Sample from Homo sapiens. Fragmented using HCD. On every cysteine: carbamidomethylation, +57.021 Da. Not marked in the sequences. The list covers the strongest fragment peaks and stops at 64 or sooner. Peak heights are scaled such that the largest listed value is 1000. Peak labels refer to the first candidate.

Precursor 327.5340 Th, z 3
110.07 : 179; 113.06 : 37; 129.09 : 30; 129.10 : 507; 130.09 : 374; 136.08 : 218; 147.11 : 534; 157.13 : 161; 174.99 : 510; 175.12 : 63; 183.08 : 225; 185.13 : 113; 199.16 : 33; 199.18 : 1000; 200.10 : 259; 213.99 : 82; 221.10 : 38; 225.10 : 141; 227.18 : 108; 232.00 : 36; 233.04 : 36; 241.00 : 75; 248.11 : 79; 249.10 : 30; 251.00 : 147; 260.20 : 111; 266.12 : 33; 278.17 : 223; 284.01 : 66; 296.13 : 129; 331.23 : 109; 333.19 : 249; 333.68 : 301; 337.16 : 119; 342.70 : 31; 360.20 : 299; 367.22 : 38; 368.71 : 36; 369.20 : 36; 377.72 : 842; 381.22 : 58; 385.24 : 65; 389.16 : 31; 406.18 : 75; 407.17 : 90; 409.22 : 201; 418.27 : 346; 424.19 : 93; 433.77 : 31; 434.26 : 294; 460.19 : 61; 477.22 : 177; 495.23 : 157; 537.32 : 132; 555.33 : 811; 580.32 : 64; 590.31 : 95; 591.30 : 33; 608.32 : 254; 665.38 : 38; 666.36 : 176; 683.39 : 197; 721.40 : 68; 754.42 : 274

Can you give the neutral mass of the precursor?
979.580 Da, from (m/z − 1.00728) × 3.

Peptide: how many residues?
9 amino acid residues.

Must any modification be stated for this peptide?
No, none.

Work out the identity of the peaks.
147.11 [y1]; 260.20 [y2]; 331.23 [y3]; 418.27 [y4]; 555.33 [y5]; 278.17 [y5++]; 683.39 [y6]; 754.42 [y7]; 377.72 [y7++]; 434.26 [y8++]; 227.18 [b2]; 721.40 [b7]; 129.10 [y1-H2O]; 130.09 [y1-NH3]; 665.38 [y6-H2O]; 666.36 [y6-NH3]; 333.19 [y6-H2O++]; 333.68 [y6-NH3++]; 368.71 [y7-H2O++]; 369.20 [y7-NH3++]; 199.18 [a2]; 157.13 [internal IA-CO]; 185.13 [internal IA]; 200.10 [internal AQ]; 225.10 [internal HS]; 266.12 [internal QH]; 296.13 [internal HSA]; 337.16 [internal AQH]; 409.22 [internal HSAI]; 424.19 [internal AQHS]; 110.07 [Imm-H]

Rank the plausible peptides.
LIAQHSAIK (99%)

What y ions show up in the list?
y1, y2, y3, y4, y5, y6, y7 and y8.

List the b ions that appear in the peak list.
b2 and b7.